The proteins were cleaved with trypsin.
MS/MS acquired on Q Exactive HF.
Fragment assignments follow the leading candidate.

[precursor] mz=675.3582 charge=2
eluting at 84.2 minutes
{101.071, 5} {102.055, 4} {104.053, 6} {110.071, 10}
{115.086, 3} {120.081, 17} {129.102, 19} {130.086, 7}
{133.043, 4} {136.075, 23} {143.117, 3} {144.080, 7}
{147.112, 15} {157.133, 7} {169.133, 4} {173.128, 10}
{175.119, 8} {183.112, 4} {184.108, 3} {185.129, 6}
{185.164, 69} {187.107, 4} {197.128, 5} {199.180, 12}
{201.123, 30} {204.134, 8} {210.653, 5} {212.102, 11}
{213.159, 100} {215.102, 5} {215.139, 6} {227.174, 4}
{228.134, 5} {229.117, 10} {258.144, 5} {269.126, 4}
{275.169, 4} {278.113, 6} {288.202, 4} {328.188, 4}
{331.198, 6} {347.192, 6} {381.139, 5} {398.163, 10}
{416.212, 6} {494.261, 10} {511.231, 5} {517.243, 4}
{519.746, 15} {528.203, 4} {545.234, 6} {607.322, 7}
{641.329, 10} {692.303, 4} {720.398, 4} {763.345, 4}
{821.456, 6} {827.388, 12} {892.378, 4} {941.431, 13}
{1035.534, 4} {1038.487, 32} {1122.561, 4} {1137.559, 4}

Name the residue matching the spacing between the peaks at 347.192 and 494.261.
A residue mass of 147.068, that of phenylalanine (F), matches the observed gap of 147.069.

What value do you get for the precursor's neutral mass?
1348.702 Da = 2 × (m/z − 1.00728).

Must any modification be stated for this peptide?
No.

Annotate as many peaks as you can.
* 147.112 = y1
* 347.192 = y3
* 494.261 = y4
* 641.329 = y5
* 827.388 = y7
* 941.431 = y8
* 1038.487 = y9
* 519.746 = y9^2
* 1137.559 = y10
* 213.159 = b2
* 129.102 = y1-H2O
* 130.086 = y1-NH3
* 258.144 = y2-H2O
* 511.231 = y9-NH3^2
* 185.164 = a2
* 169.133 = internal VP-CO
* 184.108 = internal PN-CO
* 197.128 = internal VP
* 212.102 = internal PN
* 269.126 = internal PNG
* 398.163 = internal PNGE
* 545.234 = internal PNGEF
* 692.303 = internal PNGEFF
* 102.055 = immonium E
* 120.081 = immonium F

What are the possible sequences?
  VLVPNGEFFAEK (0.99)

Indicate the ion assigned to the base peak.
m/z 213.159 corresponds to b2, i.e. the first 2 residues (VL), charge 1+.